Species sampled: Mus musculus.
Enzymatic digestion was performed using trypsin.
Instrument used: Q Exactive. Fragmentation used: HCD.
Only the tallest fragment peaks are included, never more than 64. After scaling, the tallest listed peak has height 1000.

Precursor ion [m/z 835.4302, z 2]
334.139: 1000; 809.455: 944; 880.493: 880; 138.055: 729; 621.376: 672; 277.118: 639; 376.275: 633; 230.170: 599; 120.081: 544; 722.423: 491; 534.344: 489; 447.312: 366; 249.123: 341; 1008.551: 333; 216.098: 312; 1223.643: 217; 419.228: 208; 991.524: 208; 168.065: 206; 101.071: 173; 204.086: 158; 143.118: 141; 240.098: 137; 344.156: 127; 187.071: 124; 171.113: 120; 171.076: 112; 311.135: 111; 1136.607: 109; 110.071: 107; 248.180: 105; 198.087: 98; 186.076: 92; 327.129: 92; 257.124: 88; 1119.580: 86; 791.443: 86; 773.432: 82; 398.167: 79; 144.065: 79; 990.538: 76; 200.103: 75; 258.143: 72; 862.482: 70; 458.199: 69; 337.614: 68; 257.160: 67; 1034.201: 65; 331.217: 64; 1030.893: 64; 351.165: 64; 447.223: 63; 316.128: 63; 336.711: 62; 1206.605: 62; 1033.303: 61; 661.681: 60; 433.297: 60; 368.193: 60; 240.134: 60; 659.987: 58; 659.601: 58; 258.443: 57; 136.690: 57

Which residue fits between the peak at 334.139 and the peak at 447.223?
The residue mass of leucine or isoleucine (L/I) is 113.084, which matches the gap of 113.084.

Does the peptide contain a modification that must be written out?
Yes, the peptide carries a TMT 6/10/11-plex tag on K14.

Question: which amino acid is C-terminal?
Lysine (K)

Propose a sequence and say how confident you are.
FEGLSQQASTSSAK[TMT6plex]
Est. probability: 0.99

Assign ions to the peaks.
imm Q = 101.071; imm F = 120.081; int. GL-CO = 143.118; int. GL = 171.113; int. EG = 187.071; int. SQ-H2O = 198.087; int. QA = 200.103; int. SQ = 216.098; cleaved tag = 230.170; int. GLS-H2O = 240.134; a2 = 249.123; int. QQ = 257.124; int. GLS = 258.143; b2 = 277.118; b3-H2O = 316.128; b3 = 334.139; int. SQQ = 344.156; y1 = 376.275; a4 = 419.228; b4 = 447.223; y2 = 447.312; y3 = 534.344; y4 = 621.376; y5 = 722.423; y6-H2O = 791.443; y6 = 809.455; y7-H2O = 862.482; y7 = 880.493; y8-H2O = 990.538; y8-NH3 = 991.524; y8 = 1008.551; y9-NH3 = 1119.580; y9 = 1136.607; y10-NH3 = 1206.605; y10 = 1223.643

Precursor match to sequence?
The expected m/z is 835.4334, making the error -3.8 ppm.

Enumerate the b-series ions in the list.
b2, b3 and b4.

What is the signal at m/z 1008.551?
The ion y8 accounts for m/z 1008.551: the last 8 residues (QASTSSAK), charge 1+.

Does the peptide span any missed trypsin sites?
Count: 0.